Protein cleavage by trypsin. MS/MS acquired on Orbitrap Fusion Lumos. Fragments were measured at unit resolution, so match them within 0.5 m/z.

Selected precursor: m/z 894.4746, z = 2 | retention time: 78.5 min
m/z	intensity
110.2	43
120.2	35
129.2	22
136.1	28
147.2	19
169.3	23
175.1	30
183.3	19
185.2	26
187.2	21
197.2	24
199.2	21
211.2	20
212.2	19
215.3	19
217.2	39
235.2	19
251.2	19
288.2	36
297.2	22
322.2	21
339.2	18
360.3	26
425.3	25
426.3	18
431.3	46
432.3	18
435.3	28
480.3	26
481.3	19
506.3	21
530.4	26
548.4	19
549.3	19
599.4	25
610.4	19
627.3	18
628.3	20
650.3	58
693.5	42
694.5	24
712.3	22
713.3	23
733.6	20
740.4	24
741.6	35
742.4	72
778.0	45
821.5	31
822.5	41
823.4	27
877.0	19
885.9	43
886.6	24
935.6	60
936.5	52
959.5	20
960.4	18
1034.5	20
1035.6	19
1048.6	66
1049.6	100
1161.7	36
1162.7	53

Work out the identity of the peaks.
immonium H	110.2
y1	175.1
b2-H2O	217.2
b2	235.2
b3-H2O	288.2
y4	480.3
b10²⁺	548.4
a6	599.4
b6	627.3
y11²⁺	650.3
y6	693.5
y6 M+1	694.5
a7	712.3
b7	740.4
y7	822.5
y7 M+1	823.4
prec-H2O²⁺	885.9
y8	935.6
y9	1048.6
y10	1161.7

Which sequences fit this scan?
{"FSAPSHLLLENVTFGR": "99%"}

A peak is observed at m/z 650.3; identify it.
Ion y11²⁺ is the peak at m/z 650.3: the last 11 residues (HLLLENVTFGR), charge 2+.

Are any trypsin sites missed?
Count: 0.

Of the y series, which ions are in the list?
y1, y4, y6, y7, y8, y9, y10 and y11.

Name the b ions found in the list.
b2, b6, b7 and b10.